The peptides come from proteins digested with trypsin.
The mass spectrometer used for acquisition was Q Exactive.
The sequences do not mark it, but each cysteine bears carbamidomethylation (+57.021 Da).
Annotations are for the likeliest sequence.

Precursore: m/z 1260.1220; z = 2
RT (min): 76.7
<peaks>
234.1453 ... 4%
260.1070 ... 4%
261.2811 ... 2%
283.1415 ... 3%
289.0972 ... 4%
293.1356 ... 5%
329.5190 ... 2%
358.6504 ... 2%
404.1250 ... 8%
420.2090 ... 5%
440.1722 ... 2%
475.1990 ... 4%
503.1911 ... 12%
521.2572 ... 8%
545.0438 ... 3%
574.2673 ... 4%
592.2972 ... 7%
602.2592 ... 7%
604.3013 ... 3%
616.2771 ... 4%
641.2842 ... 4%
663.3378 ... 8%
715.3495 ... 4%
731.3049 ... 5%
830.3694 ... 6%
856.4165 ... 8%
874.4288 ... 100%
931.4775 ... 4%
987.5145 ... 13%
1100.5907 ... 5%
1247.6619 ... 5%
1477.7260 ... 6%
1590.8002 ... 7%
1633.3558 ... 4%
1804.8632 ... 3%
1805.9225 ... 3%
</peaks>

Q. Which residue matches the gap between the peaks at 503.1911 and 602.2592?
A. Gap: 99.0681 | Match: valine (V) | Residue mass: 99.0684

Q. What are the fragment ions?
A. y2 = 234.15, y4 = 420.21, y5 = 521.26, y6 = 592.30, y7 = 663.34, y9 = 874.43, y10 = 987.51, y11 = 1100.59, y12 = 1247.66, y14 = 1477.73, y15 = 1590.80, b2 = 260.11, b4 = 503.19, b5 = 602.26, b6 = 715.35, b7 = 830.37, y9-H2O = 856.42, a4 = 475.20, a5 = 574.27, internal PNA = 283.14, internal CQ = 289.10, internal CQD = 404.13

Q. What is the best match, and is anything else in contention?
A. VCQDVLDVLDDFLIPNAATGESK
Certainty: confident, 99%
Not ruled out: none found

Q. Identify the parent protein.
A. 14-3-3 domain-containing protein (FUG_LOCUS257635, A0A4E9ECY4, Gibberella zeae), residues 115 to 137.